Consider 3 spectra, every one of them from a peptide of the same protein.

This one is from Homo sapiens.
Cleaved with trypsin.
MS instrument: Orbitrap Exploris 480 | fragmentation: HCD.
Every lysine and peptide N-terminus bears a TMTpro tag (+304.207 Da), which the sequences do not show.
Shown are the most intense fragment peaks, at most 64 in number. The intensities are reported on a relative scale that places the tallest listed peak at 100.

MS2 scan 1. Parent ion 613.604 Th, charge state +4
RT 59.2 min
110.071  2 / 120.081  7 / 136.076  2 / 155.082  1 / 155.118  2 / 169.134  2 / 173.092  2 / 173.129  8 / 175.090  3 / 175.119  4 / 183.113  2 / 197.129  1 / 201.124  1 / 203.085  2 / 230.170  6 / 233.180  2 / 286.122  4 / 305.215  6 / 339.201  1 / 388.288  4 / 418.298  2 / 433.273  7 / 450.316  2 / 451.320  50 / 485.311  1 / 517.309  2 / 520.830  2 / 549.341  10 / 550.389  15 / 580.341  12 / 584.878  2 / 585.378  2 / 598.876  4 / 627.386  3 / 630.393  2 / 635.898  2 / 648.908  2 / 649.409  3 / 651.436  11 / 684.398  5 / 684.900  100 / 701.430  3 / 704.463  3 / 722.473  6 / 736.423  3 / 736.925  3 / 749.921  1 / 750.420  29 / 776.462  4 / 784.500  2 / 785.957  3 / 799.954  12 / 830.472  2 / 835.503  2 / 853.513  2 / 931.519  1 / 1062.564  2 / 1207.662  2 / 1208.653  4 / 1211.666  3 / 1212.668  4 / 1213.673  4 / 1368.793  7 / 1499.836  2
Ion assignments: y1 +K at 451.320, y2 +V at 550.389, y3 +T at 651.436, y4 +A at 722.473, y5 +M at 853.513, b1 +L at 418.298, b6++ at 485.311, b7++ +A at 520.830, b8++ +G at 549.341, b9++ +V at 598.876, b10++ +G at 627.386, b11 +D at 1368.793, b11++ at 684.900, b12 +M at 1499.836, b12++ at 750.420, b13++ +V at 799.954, y4-H2O at 704.463, y5-H2O at 835.503, b4-NH3 at 784.500, int AT-H2O at 155.082, int AT at 173.092, int TV-CO at 173.129, int MA-CO at 175.090, int TV-H2O at 183.113, int TV at 201.124, int MA at 203.085, whole tag at 305.215
Plausible peptides: {"LNRLPAAGVGDMVMATVK": "almost certain"}

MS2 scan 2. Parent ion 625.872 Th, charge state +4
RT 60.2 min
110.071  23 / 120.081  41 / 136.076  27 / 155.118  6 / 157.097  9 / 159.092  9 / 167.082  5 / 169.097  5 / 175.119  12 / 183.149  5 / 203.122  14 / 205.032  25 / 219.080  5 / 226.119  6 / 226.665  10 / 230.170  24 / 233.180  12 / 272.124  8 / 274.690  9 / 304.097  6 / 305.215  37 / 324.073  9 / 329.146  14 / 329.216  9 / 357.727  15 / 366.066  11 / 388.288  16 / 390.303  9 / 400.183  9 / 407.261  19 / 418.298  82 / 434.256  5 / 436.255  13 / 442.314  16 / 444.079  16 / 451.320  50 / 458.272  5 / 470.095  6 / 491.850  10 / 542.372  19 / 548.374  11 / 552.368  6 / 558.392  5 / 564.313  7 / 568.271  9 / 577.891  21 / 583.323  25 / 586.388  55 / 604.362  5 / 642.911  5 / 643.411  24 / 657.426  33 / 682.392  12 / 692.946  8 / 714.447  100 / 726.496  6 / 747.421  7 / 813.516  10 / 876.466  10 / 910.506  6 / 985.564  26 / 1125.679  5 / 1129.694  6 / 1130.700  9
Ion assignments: y1 +K at 451.320, y2++ +K at 442.314, y3++ +V at 491.850, y4++ +T at 542.372, y5++ +A at 577.891, y6++ +M at 643.411, y7++ +V at 692.946, b1 +L at 418.298, b3 +PA at 586.388, b4 +A at 657.426, b5 +G at 714.447, b6 +V at 813.516, b8 +GD at 985.564, a1 at 390.303, a3 at 558.392, int GV at 157.097, int PA at 169.097, int VGD at 272.124, int GDM at 304.097, int GVGD at 329.146, whole tag at 305.215
Plausible peptides: {"LPAAGVGDMVMATVKK": "almost certain"}

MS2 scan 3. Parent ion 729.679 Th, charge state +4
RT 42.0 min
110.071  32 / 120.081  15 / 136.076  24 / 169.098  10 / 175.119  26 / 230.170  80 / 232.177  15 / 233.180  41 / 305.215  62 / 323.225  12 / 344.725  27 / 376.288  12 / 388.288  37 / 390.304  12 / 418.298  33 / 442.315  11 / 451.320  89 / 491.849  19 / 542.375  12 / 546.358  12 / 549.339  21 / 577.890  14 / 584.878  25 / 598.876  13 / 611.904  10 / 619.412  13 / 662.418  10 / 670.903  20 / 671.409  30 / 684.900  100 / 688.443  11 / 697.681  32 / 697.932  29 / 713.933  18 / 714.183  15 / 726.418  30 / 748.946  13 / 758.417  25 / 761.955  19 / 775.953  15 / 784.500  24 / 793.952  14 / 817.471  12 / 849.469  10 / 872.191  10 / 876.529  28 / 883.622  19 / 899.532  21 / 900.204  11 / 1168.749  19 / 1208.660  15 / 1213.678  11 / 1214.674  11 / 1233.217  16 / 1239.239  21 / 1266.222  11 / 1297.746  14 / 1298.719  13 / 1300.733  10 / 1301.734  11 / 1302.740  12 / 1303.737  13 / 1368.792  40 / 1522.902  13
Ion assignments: y1 +K at 451.320, y2 +K at 883.622, y2++ at 442.315, y3++ +V at 491.849, y4++ +T at 542.375, y5++ +A at 577.890, b1 +L at 418.298, b3 +NR at 688.443, b3++ at 344.725, b8++ at 549.339, b9++ +V at 598.876, b11 +GD at 1368.792, b11++ at 684.900, b12++ +M(+15.99) at 758.417, b4-NH3 at 784.500, a1 at 390.304, whole tag at 305.215
Plausible peptides: {"LNRLPAAGVGDM(+15.99)VM(+15.99)ATVKK": "almost certain"}

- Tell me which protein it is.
  Large ribosomal subunit protein uL14 (RPL23, P62829).

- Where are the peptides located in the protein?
  LNRLPAAGVGDMVMATVK (49-66), LNRLPAAGVGDMVMATVKK (49-67), LPAAGVGDMVMATVKK (52-67).

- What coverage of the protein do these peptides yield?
  19 of 140 residues, which is 14%.